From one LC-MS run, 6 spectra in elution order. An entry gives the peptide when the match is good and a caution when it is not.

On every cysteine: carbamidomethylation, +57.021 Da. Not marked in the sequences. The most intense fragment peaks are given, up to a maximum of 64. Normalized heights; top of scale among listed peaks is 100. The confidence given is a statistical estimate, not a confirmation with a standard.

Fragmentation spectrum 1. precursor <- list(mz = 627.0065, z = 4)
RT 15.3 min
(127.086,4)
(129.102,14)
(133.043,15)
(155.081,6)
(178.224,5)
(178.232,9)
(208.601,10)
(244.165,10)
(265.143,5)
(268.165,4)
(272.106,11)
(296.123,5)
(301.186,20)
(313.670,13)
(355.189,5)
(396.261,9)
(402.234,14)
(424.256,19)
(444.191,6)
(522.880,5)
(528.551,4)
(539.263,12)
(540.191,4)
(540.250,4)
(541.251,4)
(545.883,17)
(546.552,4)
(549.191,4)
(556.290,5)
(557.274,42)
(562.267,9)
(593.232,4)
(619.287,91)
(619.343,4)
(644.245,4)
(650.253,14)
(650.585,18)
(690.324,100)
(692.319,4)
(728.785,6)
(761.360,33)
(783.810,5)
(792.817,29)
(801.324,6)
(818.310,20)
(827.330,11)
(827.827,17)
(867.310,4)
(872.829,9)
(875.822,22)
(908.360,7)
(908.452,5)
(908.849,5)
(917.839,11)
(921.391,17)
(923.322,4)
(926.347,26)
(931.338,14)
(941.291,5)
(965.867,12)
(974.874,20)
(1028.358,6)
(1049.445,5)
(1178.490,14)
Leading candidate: none found
Observed mass: 2503.997 Da

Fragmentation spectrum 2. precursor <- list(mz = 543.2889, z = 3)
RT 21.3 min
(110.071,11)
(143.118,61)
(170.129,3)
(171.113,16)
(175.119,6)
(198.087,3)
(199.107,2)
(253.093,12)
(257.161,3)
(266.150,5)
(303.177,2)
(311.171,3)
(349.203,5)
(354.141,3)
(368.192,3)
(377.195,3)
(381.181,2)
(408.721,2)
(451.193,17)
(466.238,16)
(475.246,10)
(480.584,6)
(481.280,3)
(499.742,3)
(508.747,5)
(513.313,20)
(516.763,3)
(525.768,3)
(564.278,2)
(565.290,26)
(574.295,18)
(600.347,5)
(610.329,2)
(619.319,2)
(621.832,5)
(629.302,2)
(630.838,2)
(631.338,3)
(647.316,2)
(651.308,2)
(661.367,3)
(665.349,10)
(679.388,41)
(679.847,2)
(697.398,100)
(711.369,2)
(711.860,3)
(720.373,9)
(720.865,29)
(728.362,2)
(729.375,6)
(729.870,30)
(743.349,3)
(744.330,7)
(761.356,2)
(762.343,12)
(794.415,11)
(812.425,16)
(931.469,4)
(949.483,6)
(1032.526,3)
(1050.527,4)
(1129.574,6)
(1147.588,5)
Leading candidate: GLQS[Dehydrated]LPTHDPSPLQR
Est. probability: 0.70
Alternatives: GLQSLPT[Dehydrated]HDPSPLQR, probability 0.15; something unlisted, probability 0.15
Protein match: Receptor tyrosine-protein kinase erbB-2 (ERBB2, P04626); Observed mass: 1626.845 Da
Peaks accounted for (top candidate): {"110.071": "imm. H", "143.118": "a2", "171.113": "b2", "175.119": "y1", "198.087": "internal-QS[Dehydrated]", "199.107": "internal-PT", "253.093": "internal-HD", "257.161": "y4(2+)", "303.177": "y2", "311.171": "internal-LQS[Dehydrated]", "349.203": "y6(2+)", "354.141": "internal-THD", "368.192": "b4", "408.721": "b8(2+)", "451.193": "internal-PTHD", "466.238": "b9(2+)", "475.246": "y8(2+)", "481.280": "b5", "513.313": "y4", "516.763": "y9-18(2+)", "525.768": "y9(2+)", "565.290": "y10-18(2+)", "574.295": "y10(2+)", "600.347": "y5", "621.832": "y11-18(2+)", "630.838": "y11(2+)", "631.338": "y11(2+) M+1", "661.367": "b7-18", "665.349": "y12(2+)", "697.398": "y6", "720.373": "y13-18(2+)", "720.865": "y13-17(2+)", "729.375": "y13(2+)", "794.415": "y7-18", "812.425": "y7", "931.469": "b9", "949.483": "y8", "1032.526": "y9-18", "1050.527": "y9", "1129.574": "y10-18", "1147.588": "y10"}

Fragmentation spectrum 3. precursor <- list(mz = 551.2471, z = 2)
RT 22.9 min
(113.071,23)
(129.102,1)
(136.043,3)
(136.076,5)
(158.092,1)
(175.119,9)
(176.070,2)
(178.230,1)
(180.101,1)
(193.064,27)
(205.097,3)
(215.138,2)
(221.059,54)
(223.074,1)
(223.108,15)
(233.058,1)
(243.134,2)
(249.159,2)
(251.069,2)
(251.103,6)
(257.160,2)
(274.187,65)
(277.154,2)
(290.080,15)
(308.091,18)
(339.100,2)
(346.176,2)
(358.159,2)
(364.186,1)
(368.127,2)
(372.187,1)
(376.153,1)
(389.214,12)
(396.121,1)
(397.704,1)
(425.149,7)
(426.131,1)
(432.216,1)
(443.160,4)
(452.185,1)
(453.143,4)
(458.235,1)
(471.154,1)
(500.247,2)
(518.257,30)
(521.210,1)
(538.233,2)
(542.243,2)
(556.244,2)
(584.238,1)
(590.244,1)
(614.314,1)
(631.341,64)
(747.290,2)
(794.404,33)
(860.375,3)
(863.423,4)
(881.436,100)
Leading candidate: GM[Dioxidation]SYLEDVR
Est. probability: 0.90
Modified residues: dioxidation on M2; Elemental formula: C45H72N12O18S; Share of listed intensity explained: 90%; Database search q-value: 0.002; Protein match: Receptor tyrosine-protein kinase erbB-2 (ERBB2, P04626); Observed mass: 1100.480 Da
Peaks accounted for: {"136.076": "imm. Y", "158.092": "y1-17", "175.119": "y1", "193.064": "a2", "215.138": "internal-LE-28", "221.059": "b2", "223.074": "internal-M[Dioxidation]S-28", "223.108": "internal-SY-28", "233.058": "internal-M[Dioxidation]S-18", "243.134": "internal-LE", "249.159": "internal-YL-28", "251.069": "internal-M[Dioxidation]S", "251.103": "internal-SY", "257.160": "y2-17", "274.187": "y2", "277.154": "internal-YL", "290.080": "b3-18", "308.091": "b3", "346.176": "internal-SYL-18", "358.159": "internal-LED", "364.186": "internal-SYL", "372.187": "y3-17", "389.214": "y3", "397.704": "y6(2+)", "432.216": "y7-18(2+)", "443.160": "a4", "453.143": "b4-18", "471.154": "b4", "500.247": "y4-18", "518.257": "y4", "542.243": "p-18(2+)", "556.244": "a5", "584.238": "b5", "614.314": "y5-17", "631.341": "y5", "794.404": "y6", "863.423": "y7-18", "881.436": "y7"}

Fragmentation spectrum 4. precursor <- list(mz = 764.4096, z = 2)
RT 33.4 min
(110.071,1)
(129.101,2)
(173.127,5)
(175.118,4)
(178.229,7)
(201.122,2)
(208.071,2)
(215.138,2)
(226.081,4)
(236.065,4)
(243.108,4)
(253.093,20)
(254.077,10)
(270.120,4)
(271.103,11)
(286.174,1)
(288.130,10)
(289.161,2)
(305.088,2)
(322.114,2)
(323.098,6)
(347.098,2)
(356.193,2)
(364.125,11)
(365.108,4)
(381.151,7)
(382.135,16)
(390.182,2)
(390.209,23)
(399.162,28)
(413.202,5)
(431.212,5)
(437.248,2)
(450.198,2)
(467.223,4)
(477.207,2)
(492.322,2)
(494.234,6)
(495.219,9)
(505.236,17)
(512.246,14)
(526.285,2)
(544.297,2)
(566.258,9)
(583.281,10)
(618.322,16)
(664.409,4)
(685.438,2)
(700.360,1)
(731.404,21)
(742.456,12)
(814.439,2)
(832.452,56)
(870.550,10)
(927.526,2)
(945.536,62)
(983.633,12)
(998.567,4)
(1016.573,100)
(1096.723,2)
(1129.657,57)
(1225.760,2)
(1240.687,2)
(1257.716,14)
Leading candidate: no peptide assigned
Observed mass: 1526.805 Da

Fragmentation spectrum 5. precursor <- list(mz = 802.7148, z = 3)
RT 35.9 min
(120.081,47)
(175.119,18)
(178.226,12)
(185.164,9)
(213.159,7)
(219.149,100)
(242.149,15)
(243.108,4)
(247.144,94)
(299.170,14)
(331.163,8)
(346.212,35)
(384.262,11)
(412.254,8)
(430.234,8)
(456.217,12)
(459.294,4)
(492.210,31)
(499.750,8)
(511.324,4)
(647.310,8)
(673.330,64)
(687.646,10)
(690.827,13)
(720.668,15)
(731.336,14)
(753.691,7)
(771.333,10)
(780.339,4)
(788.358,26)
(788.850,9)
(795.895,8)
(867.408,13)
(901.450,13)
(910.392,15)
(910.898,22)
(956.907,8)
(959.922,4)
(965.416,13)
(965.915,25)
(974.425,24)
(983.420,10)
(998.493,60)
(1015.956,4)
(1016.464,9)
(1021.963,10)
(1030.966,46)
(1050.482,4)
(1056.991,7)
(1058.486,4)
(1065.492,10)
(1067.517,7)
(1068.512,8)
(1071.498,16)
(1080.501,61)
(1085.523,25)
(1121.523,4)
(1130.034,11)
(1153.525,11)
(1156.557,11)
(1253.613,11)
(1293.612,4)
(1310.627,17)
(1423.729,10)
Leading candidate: FVVIQNEDLGPASPLDSTFYR and a calcium ion in place of two protons (+37.947 Da), position not fixed by the fragments
Est. probability: 0.90
Protein match: Receptor tyrosine-protein kinase erbB-2 (ERBB2, P04626); Observed mass: 2405.123 Da
Peaks accounted for: {"120.081": "imm. F", "175.119": "y1", "185.164": "internal-VI-28", "213.159": "internal-VI", "219.149": "a2", "242.149": "internal-IQ", "243.108": "internal-QN", "247.144": "b2", "346.212": "b3", "459.294": "b4", "499.750": "y8(2+)", "647.310": "y12-17(2+)", "673.330": "y5", "687.646": "y18(3+)", "720.668": "y19(3+)", "753.691": "y20(3+)", "771.333": "y6-17", "780.339": "y14-17(2+)", "788.358": "y6", "788.850": "y14(2+)", "901.450": "y7", "910.392": "y16(2+)", "910.898": "y16(2+) M+1", "965.915": "y17-17(2+)", "974.425": "y17(2+)", "983.420": "b8", "998.493": "y8", "1021.963": "y18-18(2+)", "1030.966": "y18(2+)", "1067.517": "y9-18", "1068.512": "y9-17", "1071.498": "y19-18(2+)", "1080.501": "y19(2+)", "1085.523": "y9", "1121.523": "y20-17(2+)", "1130.034": "y20(2+)", "1153.525": "b10", "1156.557": "y10", "1253.613": "y11", "1293.612": "y12-17", "1310.627": "y12", "1423.729": "y13"}

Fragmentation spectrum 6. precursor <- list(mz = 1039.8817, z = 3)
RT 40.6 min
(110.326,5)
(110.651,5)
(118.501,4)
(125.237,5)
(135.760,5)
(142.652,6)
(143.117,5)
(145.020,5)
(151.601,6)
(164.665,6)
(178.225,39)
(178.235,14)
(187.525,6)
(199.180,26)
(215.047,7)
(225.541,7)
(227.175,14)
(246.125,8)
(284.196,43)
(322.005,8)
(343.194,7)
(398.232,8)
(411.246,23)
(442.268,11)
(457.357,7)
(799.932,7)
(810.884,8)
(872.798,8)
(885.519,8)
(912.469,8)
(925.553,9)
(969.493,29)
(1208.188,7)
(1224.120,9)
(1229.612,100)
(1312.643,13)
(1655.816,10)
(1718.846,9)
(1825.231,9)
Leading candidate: LLGICLTSTVQLVTQLM[Oxidation]PYGCLLDHVR picked at isotope +1
Est. probability: 0.90
Modified residues: oxidation on M17; Elemental formula: C137H230N36O40S3; Share of listed intensity explained: 55%; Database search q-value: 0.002; Protein match: Receptor tyrosine-protein kinase erbB-2 (ERBB2, P04626); Observed mass: 3116.623 Da (M+1 peak)
Peaks accounted for: {"199.180": "a2", "227.175": "b2", "284.196": "b3", "411.246": "y3", "442.268": "internal-TVQL", "912.469": "y7", "969.493": "y8", "1224.120": "y21(2+)", "1229.612": "y10", "1312.643": "y11-64", "1718.846": "y14"}

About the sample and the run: Sample origin: Homo sapiens. Recorded for this sample: material: ErbB2 immunoprecipitate, gel band. Protein cleavage by trypsin. For these measurements the instrument was Orbitrap Fusion and fragmentation was done by HCD.